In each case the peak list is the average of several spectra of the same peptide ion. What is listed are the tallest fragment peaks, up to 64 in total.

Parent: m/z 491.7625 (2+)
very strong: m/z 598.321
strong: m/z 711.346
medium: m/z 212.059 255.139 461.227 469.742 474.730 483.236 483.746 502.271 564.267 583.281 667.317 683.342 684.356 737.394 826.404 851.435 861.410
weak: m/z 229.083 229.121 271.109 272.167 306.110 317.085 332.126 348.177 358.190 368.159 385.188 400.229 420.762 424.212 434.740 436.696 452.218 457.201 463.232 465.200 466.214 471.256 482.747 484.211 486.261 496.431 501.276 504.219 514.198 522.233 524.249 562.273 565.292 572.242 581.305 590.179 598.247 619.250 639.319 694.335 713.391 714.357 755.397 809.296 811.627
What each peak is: 272.167: y(2) +PR | 400.229: y(3) +Q | 501.276: y(4) +T | 598.321: y(5) +P | 434.740: y(7)^2 +NR | 229.083: b(2) +NN | 385.188: b(3) +R | 583.281: b(5) +PT | 711.346: b(6) +Q | 255.139: y(2)-NH3 | 581.305: y(5)-NH3 | 737.394: y(6)-NH3 | 851.435: y(7)-NH3 | 212.059: b(2)-NH3 | 368.159: b(3)-NH3 | 465.200: b(4)-NH3 | 565.292: b(5)-H2O | 694.335: b(6)-NH3 | 683.342: a(6) | 482.747: precursor-H2O^2 | 483.236: precursor-NH3^2 | 424.212: int PTQP | 684.356: a(6) iso1
Assignment: NNRPTQPR
Chance of being right: 0.99
Lower-ranked matches: none
Chemical formula: C39H67N17O13
Intensity explained: 53%
Backbone bonds with an ion: 6 of 7

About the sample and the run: Sample species: Zea mays. Frag. method: CID.